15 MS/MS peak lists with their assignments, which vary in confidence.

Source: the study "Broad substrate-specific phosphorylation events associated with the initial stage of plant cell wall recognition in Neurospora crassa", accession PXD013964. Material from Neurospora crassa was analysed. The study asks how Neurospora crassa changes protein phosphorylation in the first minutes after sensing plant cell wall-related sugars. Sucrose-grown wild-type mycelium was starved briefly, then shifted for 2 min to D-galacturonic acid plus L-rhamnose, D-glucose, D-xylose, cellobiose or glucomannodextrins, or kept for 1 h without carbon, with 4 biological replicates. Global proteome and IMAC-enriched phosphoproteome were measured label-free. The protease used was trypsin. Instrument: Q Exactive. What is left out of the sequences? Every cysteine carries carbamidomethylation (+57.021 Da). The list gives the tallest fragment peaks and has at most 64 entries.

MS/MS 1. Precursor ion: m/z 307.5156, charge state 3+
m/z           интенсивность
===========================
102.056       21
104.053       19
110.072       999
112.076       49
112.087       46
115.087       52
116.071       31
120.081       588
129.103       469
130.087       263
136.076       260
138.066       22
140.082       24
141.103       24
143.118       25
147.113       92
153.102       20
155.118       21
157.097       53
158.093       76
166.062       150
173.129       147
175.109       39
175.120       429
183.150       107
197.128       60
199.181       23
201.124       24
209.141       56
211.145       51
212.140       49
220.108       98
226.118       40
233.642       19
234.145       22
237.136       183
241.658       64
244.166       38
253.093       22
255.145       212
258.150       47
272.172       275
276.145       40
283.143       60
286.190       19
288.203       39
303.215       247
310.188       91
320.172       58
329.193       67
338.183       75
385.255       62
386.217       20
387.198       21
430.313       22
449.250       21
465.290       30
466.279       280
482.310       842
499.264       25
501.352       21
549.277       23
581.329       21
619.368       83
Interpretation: TTVHPLPR
Posterior probability: 99%
Modified residues: none | Elemental formula: C41H69N13O11 | Explained intensity: 52% | Bonds covered: 5 of 7 | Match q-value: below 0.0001
Assigned peaks: {"y1": 175.120, "y2": 272.172, "y3": 385.255, "y4": 482.310, "y4^2": 241.658, "y5": 619.368, "y5^2": 310.188, "y1-NH3": 158.093, "y2-NH3": 255.145, "a2": 175.109, "internal TV-CO": 173.129, "internal PL-CO": 183.150, "internal TV": 201.124, "internal VH-CO": 209.141, "internal PL": 211.145, "internal VH": 237.136, "internal TVH-H2O": 320.172, "internal TVH": 338.183, "immonium H": 110.072, "immonium R-NH3": 112.087}

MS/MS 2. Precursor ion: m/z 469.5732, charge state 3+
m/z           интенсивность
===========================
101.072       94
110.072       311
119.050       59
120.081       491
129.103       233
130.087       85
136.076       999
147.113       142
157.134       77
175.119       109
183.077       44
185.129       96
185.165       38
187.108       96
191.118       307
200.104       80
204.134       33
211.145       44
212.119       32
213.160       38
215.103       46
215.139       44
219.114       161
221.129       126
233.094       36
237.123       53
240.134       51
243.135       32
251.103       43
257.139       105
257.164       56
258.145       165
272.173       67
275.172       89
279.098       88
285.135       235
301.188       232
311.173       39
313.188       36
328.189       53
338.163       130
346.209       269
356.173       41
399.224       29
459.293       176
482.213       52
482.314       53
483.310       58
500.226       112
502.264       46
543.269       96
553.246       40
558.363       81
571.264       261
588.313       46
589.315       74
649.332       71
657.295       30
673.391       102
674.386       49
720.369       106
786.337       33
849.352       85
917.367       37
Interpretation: HFASGAYDVIAQK
Posterior probability: 99%
Modified residues: none | Elemental formula: C64H95N17O19 | Explained intensity: 77% | Bonds covered: 10 of 12 | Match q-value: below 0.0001
Assigned peaks: {"y1": 147.113, "y2": 275.172, "y3": 346.209, "y4": 459.293, "y5": 558.363, "y6": 673.391, "b2": 285.135, "b3": 356.173, "b5": 500.226, "b6": 571.264, "b8": 849.352, "y1-H2O": 129.103, "y1-NH3": 130.087, "y2-NH3": 258.145, "y6-H2O^2": 328.189, "b3-H2O": 338.163, "b5-H2O": 482.213, "a2": 257.139, "a6": 543.269, "internal IA-CO": 157.134, "internal IA": 185.129, "internal VI-CO": 185.165, "internal DV-CO": 187.108, "internal FA-CO": 191.118, "internal AQ": 200.104, "internal VI": 213.160, "internal DV": 215.103, "internal FA": 219.114, "internal YD-CO": 251.103, "internal YD": 279.098, "internal IAQ": 313.188, "internal DVIA": 399.224, "immonium Q": 101.072, "immonium H": 110.072, "immonium F": 120.081, "immonium Y": 136.076}

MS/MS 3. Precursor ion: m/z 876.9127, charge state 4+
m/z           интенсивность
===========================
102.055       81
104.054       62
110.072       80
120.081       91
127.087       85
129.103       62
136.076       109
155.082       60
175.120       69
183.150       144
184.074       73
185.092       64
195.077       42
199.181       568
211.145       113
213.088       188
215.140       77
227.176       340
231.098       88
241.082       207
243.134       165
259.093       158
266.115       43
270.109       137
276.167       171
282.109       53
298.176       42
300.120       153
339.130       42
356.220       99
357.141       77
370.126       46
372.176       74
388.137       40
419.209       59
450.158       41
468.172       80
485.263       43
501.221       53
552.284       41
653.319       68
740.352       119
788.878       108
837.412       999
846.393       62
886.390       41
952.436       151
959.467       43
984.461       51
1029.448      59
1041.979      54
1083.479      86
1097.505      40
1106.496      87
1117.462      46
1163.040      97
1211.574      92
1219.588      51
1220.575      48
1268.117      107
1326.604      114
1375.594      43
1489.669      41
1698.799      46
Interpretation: ILEEEGPDSPLLEDLYDHIDKMDPSTFETR
Posterior probability: 99%
Modified residues: none | Elemental formula: C153H234N36O56S | Explained intensity: 89% | Bonds covered: 21 of 29 | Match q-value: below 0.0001
Assigned peaks: {"y1": 175.120, "y2": 276.167, "y4": 552.284, "y5": 653.319, "y6": 740.352, "y7": 837.412, "y7^2": 419.209, "y8": 952.436, "y9": 1083.479, "y10": 1211.574, "y11": 1326.604, "y13^2": 788.878, "y14^2": 846.393, "y16^2": 984.461, "y17^2": 1041.979, "y18^2": 1106.496, "y19^2": 1163.040, "y20^2": 1219.588, "y21^2": 1268.117, "b2": 227.176, "b3": 356.220, "b4": 485.263, "y18-H2O^2": 1097.505, "a2": 199.181, "internal GP-CO": 127.087, "internal GP": 155.082, "internal PL-CO": 183.150, "internal SP": 185.092, "internal PL": 211.145, "internal PD": 213.088, "internal LE-CO": 215.140, "internal ET": 231.098, "internal EE-H2O": 241.082, "internal LE": 243.134, "internal EE": 259.093, "internal GPD": 270.109, "internal PDS-H2O": 282.109, "internal SPL": 298.176, "internal PDS": 300.120, "internal GPDS": 357.141, "internal EEE-H2O": 370.126, "internal LEE": 372.176, "internal EEE": 388.137, "internal LEEE": 501.221, "immonium E": 102.055, "immonium M": 104.054, "immonium H": 110.072, "immonium F": 120.081, "immonium Y": 136.076}

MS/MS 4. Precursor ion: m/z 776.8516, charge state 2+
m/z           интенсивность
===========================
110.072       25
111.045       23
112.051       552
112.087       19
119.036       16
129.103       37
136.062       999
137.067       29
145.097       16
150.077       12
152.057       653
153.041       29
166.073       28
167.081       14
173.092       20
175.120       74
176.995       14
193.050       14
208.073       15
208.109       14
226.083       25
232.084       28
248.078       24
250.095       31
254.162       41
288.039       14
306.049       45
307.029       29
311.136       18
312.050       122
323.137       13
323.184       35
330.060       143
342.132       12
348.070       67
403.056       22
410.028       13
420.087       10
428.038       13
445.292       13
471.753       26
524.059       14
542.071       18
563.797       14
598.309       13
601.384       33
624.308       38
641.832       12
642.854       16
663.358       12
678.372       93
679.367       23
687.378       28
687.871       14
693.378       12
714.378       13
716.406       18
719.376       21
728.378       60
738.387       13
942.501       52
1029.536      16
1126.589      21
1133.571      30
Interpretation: ATSS(ph)PSPEDGVAAKR
Posterior probability: 85%
Modified residues: phosphorylation on S4 | Elemental formula: C60H102N19O27P | Explained intensity: 9% | Bonds covered: 8 of 14
Assigned peaks: {"y1": 175.120, "y4": 445.292, "y6": 601.384, "y7": 716.406, "y9": 942.501, "y9^2": 471.753, "y10": 1029.536, "y11": 1126.589, "y11^2": 563.797, "b2": 173.092, "y12-H3PO4^2": 598.309, "y13-H3PO4^2": 641.832, "a2": 145.097, "immonium R-NH3": 112.087}

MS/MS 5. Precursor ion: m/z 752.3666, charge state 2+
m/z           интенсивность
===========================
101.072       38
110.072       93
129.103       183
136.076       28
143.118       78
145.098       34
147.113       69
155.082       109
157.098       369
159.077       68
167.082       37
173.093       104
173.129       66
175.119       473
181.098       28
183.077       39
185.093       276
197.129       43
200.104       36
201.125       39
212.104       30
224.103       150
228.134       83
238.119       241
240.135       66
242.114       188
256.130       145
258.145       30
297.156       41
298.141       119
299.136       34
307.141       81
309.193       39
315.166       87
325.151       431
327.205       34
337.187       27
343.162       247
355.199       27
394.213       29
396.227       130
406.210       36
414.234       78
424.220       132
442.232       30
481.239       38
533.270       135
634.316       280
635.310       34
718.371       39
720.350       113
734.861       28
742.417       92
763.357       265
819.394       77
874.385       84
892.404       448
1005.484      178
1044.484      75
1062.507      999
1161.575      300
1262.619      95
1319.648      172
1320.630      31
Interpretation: SPGTVGLEETGSVDR
Posterior probability: 99%
Modified residues: none | Elemental formula: C61H102N18O26 | Explained intensity: 77% | Bonds covered: 10 of 14 | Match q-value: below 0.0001
Assigned peaks: {"y1": 175.119, "y5": 533.270, "y6": 634.316, "y7": 763.357, "y8": 892.404, "y9": 1005.484, "y10": 1062.507, "y11": 1161.575, "y12": 1262.619, "y13": 1319.648, "b2": 185.093, "b3": 242.114, "b4": 343.162, "b5": 442.232, "y8-H2O": 874.385, "y10-H2O": 1044.484, "b2-H2O": 167.082, "b3-H2O": 224.103, "b4-H2O": 325.151, "b5-H2O": 424.220, "b6-H2O": 481.239, "a2": 157.098, "a4": 315.166, "a5": 414.234, "internal PG": 155.082, "internal GT": 159.077, "internal TV-CO": 173.129, "internal TV": 201.125, "internal PGT-H2O": 238.119, "internal GTV-H2O": 240.135, "internal PGT": 256.130, "internal GTV": 258.145, "internal PGTV": 355.199}

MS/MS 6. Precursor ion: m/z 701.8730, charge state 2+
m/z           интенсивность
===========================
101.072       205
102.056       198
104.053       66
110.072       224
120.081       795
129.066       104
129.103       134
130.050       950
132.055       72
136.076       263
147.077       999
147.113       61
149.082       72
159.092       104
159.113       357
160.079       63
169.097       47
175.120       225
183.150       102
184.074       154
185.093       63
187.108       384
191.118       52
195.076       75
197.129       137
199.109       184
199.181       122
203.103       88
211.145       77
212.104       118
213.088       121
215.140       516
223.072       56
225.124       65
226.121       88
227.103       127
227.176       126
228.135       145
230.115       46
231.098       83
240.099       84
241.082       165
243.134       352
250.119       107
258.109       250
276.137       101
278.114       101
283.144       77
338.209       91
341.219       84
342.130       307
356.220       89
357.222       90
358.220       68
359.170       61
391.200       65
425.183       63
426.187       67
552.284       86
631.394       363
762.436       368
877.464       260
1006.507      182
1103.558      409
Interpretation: SVIPEDMPLFVR
Posterior probability: 99%
Modified residues: none | Elemental formula: C64H103N15O18S | Explained intensity: 34% | Bonds covered: 7 of 11 | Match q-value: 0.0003
Assigned peaks: {"y1": 175.120, "y5": 631.394, "y6": 762.436, "y7": 877.464, "y8": 1006.507, "y9": 1103.558, "y9^2": 552.284, "b2": 187.108, "b2-H2O": 169.097, "a2": 159.113, "internal PED": 342.130, "immonium E": 102.056, "immonium M": 104.053, "immonium F": 120.081}

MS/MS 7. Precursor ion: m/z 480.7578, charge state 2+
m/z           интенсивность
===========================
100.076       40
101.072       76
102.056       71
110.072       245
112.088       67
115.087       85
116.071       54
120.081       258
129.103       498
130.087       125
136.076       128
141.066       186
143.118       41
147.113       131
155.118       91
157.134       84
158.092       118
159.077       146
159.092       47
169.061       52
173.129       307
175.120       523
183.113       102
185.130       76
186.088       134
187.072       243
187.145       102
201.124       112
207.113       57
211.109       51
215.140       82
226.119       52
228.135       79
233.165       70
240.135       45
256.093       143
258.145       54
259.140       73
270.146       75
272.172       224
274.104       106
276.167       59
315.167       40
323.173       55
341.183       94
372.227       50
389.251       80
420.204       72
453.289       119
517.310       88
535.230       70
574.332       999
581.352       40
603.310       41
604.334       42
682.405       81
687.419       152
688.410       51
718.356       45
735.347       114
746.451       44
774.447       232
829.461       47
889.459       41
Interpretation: ADSIGQITR
Posterior probability: 99%
Modified residues: none | Elemental formula: C39H69N13O15 | Explained intensity: 42% | Bonds covered: 7 of 8 | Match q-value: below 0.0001
Assigned peaks: {"y1": 175.120, "y2": 276.167, "y3": 389.251, "y4": 517.310, "y5": 574.332, "y6": 687.419, "y7": 774.447, "b2": 187.072, "b3": 274.104, "y1-NH3": 158.092, "y2-NH3": 259.140, "y3-NH3": 372.227, "b2-H2O": 169.061, "b3-H2O": 256.093, "a2": 159.077, "internal SIG-H2O": 240.135, "internal SIG": 258.145, "immonium Q": 101.072, "immonium R-NH3": 112.088}

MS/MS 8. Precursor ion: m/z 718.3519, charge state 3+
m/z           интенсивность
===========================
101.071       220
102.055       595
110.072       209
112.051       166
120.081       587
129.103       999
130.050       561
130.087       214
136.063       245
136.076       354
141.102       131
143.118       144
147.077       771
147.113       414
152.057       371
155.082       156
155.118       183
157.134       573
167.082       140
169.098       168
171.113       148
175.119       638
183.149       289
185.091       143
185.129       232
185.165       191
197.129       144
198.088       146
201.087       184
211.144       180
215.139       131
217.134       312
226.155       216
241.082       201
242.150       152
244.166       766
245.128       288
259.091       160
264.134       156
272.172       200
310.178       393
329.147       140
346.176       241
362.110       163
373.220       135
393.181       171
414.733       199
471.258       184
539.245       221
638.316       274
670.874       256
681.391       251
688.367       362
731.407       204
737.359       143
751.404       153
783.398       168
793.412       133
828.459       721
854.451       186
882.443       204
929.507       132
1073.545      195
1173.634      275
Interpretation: S(ph)RPSSVQSAPFTPGSLTPTR
Posterior probability: 45%
Not ruled out: SRPSS(ph)VQSAPFTPGSLTPTR 15%; SRPSSVQS(ph)APFTPGSLTPTR 15%; SRPS(ph)SVQSAPFTPGSLTPTR 10%
The fragments leave the site open.
Assigned peaks, taking the likeliest candidate: {"y1": 175.119, "y3": 373.220, "y7": 731.407, "y8": 828.459, "y8^2": 414.733, "y9": 929.507, "y11": 1173.634, "b10^2": 539.245, "b9-H3PO4": 882.443, "immonium Q": 101.071, "immonium F": 120.081}

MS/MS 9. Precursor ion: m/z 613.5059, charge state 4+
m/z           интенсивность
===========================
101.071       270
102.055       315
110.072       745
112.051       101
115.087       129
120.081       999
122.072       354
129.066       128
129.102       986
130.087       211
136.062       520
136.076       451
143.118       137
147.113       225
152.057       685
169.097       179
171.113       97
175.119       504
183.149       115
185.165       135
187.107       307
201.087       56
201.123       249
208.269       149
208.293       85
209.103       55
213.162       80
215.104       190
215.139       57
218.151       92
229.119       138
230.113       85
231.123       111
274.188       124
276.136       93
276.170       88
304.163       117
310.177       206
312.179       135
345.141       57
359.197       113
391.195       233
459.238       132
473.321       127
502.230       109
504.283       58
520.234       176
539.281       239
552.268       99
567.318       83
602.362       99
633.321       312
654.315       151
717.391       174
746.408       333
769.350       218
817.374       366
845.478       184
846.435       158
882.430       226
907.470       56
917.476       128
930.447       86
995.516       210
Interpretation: KHHAESSSSS(ph)DDGEAEDEAKVR
Posterior probability: 20%
Not ruled out: KHHAESSSS(ph)SDDGEAEDEAKVR 20%; KHHAESSS(ph)SSDDGEAEDEAKVR 20%; KHHAESS(ph)SSSDDGEAEDEAKVR 15%
The fragments leave the site open.
Assigned peaks, taking the likeliest candidate: {"y1": 175.119, "y2": 274.188, "y4": 473.321, "y5": 602.362, "y6": 717.391, "y6^2": 359.197, "y7": 846.435, "y8": 917.476, "y8^2": 459.238, "y10^2": 552.268, "b4-NH3^2": 229.119, "immonium E": 102.055, "immonium H": 110.072}

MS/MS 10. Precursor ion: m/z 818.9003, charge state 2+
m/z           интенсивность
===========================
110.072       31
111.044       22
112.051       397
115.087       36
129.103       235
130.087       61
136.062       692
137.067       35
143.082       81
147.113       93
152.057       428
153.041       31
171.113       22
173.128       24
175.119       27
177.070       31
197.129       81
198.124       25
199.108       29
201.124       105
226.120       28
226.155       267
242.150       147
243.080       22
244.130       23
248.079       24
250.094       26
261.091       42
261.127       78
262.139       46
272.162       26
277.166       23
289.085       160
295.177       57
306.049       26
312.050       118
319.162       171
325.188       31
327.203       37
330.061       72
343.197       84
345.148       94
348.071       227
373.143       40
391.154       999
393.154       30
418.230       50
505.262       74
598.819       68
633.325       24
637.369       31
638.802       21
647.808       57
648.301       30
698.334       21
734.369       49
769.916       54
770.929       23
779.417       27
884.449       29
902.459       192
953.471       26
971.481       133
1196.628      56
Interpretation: AAVTPKS(ph)PATQSVGDK
Posterior probability: 99%
Modified residues: phosphorylation on S7 | Elemental formula: C66H114N19O27P | Explained intensity: 31% | Bonds covered: 11 of 15 | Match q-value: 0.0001
Assigned peaks: {"y1": 147.113, "y2": 262.139, "y3": 319.162, "y4": 418.230, "y5": 505.262, "y6": 633.325, "y7": 734.369, "y9": 902.459, "y12^2": 647.808, "y13^2": 698.334, "b2": 143.082, "b3": 242.150, "b4": 343.197, "y1-H2O": 129.103, "y1-NH3": 130.087, "y2-H2O": 244.130, "y9-H2O": 884.449, "y10-H3PO4": 971.481, "y12-H3PO4": 1196.628, "y12-H3PO4^2": 598.819, "y12-H2O^2": 638.802, "b4-H2O": 325.188, "b7-H3PO4": 637.369, "a2": 115.087, "prec-H3PO4^2": 769.916, "internal AVT": 272.162, "internal TPK": 327.203, "internal PKS(ph)": 393.154}

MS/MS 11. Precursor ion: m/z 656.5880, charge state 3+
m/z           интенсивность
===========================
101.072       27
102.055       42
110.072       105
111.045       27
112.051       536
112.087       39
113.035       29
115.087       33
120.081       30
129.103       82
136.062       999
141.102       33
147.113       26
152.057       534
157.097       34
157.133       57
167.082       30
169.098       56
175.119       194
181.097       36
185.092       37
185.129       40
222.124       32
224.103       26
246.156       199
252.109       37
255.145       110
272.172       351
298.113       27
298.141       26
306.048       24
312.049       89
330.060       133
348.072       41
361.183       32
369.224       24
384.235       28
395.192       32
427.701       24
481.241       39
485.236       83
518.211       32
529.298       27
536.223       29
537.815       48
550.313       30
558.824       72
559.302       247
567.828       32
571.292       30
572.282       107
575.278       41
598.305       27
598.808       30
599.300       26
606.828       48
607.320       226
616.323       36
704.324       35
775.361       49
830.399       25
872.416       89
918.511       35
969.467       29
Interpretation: GGHNTS(ph)PST(ph)PPAEVDDAR
Posterior probability: 50%
Not ruled out: GGHNT(ph)SPST(ph)PPAEVDDAR 20%; GGHNTS(ph)PS(ph)TPPAEVDDAR 10%; GGHNTSPS(ph)T(ph)PPAEVDDAR 5%
The fragments leave the site open.
Assigned peaks, taking the likeliest candidate: {"y1": 175.119, "y2": 246.156, "y3": 361.183, "y3^2": 181.097, "y5": 575.278, "y6": 704.324, "y7": 775.361, "y8": 872.416, "y9": 969.467, "y9^2": 485.236, "b3": 252.109, "y8-H2O^2": 427.701, "b6-H3PO4": 536.223, "immonium E": 102.055, "immonium H": 110.072, "immonium R-NH3": 112.087}

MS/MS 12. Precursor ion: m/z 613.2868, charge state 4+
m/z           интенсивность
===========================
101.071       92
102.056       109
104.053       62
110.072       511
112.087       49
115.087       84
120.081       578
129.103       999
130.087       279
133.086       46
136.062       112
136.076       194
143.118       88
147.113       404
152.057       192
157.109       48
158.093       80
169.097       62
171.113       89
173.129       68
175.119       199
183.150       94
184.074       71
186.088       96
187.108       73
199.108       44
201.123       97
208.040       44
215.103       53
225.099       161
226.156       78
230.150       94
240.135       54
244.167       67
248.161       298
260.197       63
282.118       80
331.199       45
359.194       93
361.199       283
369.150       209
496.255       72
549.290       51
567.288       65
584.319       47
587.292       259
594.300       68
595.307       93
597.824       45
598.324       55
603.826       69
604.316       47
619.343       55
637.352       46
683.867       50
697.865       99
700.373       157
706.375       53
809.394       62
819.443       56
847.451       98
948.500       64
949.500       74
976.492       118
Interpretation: SHTVAAQGGINAALGNMHEDDWR
Posterior probability: 90%
Modified residues: none | Elemental formula: C102H156N34O35S | Explained intensity: 22% | Bonds covered: 6 of 22 | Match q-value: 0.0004
Assigned peaks: {"y1": 175.119, "y2": 361.199, "b2": 225.099, "b5": 496.255, "b6": 567.288, "b9": 809.394, "y1-H2O": 157.109, "y1-NH3": 158.093, "immonium Q": 101.071, "immonium E": 102.056, "immonium M": 104.053, "immonium H": 110.072, "immonium R-NH3": 112.087}

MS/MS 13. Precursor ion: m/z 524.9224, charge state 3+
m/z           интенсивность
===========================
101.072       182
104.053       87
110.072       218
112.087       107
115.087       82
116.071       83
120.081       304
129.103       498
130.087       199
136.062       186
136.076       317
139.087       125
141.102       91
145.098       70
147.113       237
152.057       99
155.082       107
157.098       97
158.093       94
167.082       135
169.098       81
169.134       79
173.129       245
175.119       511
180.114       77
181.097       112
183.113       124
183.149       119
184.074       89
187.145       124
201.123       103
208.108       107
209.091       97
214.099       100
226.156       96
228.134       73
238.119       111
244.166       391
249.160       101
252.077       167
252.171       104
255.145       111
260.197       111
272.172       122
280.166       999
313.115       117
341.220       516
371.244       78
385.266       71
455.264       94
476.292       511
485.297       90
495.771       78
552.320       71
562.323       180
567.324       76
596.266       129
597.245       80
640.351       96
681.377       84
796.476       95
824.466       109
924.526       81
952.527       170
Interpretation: STSQDLVT(ph)VSTNLK
Posterior probability: 40%
Not ruled out: S(ph)TSQDLVTVSTNLK 10%; STS(ph)QDLVTVSTNLK 5%
The fragments leave the site open.
Assigned peaks, taking the likeliest candidate: {"y1": 147.113, "y2": 260.197, "y5": 562.323, "y1-H2O": 129.103, "y1-NH3": 130.087, "immonium Q": 101.072}

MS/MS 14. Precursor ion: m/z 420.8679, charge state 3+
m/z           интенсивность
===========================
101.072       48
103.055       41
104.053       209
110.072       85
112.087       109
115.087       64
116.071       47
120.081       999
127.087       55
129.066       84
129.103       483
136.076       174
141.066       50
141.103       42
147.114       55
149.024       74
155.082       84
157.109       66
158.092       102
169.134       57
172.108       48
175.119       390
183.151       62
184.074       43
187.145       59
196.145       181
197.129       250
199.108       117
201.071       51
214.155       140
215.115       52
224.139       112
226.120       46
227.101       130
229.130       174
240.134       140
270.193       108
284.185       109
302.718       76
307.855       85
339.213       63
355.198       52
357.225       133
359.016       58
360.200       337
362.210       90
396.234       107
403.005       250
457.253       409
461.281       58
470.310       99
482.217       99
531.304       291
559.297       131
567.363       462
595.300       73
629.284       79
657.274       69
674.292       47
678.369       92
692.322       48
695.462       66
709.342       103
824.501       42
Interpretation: RLS(ph)GYFPGAGR
Posterior probability: 90%
Not ruled out: RLSGY(ph)FPGAGR 5%
The fragments leave the site open.
Modified residues: phosphorylation on S3 | Elemental formula: C53H82N17O17P | Explained intensity: 41% | Bonds covered: 5 of 10
Assigned peaks, taking the likeliest candidate: {"y1": 175.119, "y4": 360.200, "y5": 457.253, "y5^2": 229.130, "b2": 270.193, "b5": 657.274, "y1-H2O": 157.109, "y1-NH3": 158.092, "y2-NH3": 215.115, "b2-NH3^2": 127.087, "b3-H3PO4": 339.213, "b4-H3PO4": 396.234, "b5-H3PO4": 559.297, "a5": 629.284, "internal PGA": 226.120, "immonium R-NH3": 112.087, "immonium F": 120.081, "immonium Y": 136.076}

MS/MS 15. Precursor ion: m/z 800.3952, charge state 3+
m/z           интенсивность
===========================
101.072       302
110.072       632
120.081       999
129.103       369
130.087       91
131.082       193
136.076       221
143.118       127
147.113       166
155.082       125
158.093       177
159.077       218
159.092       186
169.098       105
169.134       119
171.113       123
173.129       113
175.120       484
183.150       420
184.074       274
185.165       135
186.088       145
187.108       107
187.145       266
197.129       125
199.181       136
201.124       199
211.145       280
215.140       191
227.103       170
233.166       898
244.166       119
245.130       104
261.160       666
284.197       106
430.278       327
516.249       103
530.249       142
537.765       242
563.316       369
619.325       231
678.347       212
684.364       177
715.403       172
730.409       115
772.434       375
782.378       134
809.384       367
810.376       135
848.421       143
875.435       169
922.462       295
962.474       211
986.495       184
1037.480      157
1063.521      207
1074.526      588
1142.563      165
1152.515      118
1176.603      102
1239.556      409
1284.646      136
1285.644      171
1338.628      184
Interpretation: SATSQPGTHGWLLTSCGLDGVVR
Posterior probability: 90%
Modified residues: only the fixed ones | Elemental formula: C102H163N31O34S | Explained intensity: 22% | Bonds covered: 8 of 22 | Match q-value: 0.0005
Assigned peaks: {"y1": 175.120, "y4": 430.278, "y7": 715.403, "y8": 875.435, "y9": 962.474, "y10": 1063.521, "y11": 1176.603, "b2": 159.077, "y1-NH3": 158.093, "a2": 131.082, "immonium Q": 101.072, "immonium H": 110.072, "immonium W": 159.092}